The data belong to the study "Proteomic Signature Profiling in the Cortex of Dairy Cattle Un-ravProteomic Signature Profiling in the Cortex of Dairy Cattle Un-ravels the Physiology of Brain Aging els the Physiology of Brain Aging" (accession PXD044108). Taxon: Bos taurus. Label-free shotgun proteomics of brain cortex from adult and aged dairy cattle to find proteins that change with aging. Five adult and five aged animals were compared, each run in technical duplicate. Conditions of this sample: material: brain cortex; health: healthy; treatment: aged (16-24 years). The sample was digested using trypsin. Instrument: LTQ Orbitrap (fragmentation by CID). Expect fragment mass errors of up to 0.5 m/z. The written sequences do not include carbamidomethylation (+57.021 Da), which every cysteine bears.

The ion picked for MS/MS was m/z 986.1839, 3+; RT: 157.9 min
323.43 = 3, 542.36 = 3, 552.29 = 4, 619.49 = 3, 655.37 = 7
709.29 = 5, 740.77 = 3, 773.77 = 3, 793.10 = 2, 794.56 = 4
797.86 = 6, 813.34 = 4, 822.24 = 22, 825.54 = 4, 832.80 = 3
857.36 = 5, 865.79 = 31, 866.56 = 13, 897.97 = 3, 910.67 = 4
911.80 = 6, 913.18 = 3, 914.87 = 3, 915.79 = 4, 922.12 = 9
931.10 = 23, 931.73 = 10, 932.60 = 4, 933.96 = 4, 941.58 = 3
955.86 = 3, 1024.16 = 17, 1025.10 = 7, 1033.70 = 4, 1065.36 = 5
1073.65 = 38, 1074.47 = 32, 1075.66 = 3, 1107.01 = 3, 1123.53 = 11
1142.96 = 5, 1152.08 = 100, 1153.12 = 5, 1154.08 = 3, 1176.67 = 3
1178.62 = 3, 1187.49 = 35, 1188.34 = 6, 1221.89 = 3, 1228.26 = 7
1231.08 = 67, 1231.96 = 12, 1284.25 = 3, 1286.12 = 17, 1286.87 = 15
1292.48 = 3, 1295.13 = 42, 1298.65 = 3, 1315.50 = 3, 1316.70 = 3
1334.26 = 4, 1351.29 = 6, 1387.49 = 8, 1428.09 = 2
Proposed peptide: IAALQSAGVVVSMSPAQLGTTMYKEFEK (0.99)
Mods: none
Chemical formula: C131H214N32O41S2
Theoretical neutral mass: 2955.5086 Da
Backbone bonds with an ion: 14 of 27
Source protein: Succinate--CoA ligase [ADP/GDP-forming] subunit alpha, mitochondrial (SUCLG1, Q58DR8)
Taxon: Bos taurus
Neutral mass: 2955.530 Da
Stretches of unproven order: I1-A3, V11-S12, P15-G19, T21-K24, E25-K28
Peaks accounted for: y(4) at 552.29, y(9) at 1176.67, y(14) 2+ at 822.24, y(15) 2+ at 865.79, y(16) 2+ at 931.10, y(18) 2+ at 1024.16, y(19) 2+ at 1073.65, y(20) 2+ at 1123.53, y(21) 2+ at 1152.08, y(22) 2+ at 1187.49, y(23) 2+ at 1231.08, y(24) 2+ at 1295.13, y(25) 2+ at 1351.29, b(7) at 655.37, b(10) at 910.67, b(20) 2+ at 941.58, y(16)-H2O 2+ at 922.12, y(24)-NH3 2+ or y(24)-H2O 2+ at 1286.12